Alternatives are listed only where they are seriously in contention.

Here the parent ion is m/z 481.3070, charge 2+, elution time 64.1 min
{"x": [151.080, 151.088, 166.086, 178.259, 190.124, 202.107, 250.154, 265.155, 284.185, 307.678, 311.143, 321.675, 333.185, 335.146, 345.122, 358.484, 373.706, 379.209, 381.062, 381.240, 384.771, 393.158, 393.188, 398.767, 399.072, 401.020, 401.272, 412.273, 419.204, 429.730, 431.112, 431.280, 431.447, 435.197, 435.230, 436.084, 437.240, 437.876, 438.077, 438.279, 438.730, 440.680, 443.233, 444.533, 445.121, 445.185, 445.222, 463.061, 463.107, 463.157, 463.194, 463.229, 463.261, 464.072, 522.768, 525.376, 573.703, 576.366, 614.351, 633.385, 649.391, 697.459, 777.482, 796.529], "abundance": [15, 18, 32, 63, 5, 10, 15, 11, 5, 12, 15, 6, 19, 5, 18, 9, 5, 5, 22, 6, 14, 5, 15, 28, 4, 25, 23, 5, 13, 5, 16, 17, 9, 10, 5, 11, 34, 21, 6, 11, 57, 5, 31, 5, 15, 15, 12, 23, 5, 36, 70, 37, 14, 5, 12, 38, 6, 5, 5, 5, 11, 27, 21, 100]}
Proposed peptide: AIKLVTAVF
Match probability: 99%
Modifications: none; Formula: C47H80N10O11; Calculated mass: 960.6008 Da; Mass error: -1.4 ppm; Explained intensity: 27%; Cleavages seen: 5 of 8; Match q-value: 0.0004; Source protein: Nipped-B-like protein (NIPBL, Q6KC79); Protein positions: 1434-1442; Species: Homo sapiens; Neutral mass: 960.599 Da; Stretches of unproven order: A1-I2, L4-V5, T6-A7
Assigned peaks: y1 at 166.086 | y2 at 265.155 | y4 at 437.240 | y6 at 649.391 | y7 at 777.482 | b5 at 525.376 | b7 at 697.459 | b8 at 796.529 | b8²⁺ at 398.767

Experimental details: The biological source of the sample is Homo sapiens. Sample conditions: material: brain tumor tissue; clinical group: medulloblastoma; extract: HLA class I immunoprecipitation (W6/32). The experiment did not involve protease digestion of the sample. Fragmentation by CID; spectra measured on Orbitrap Fusion Lumos.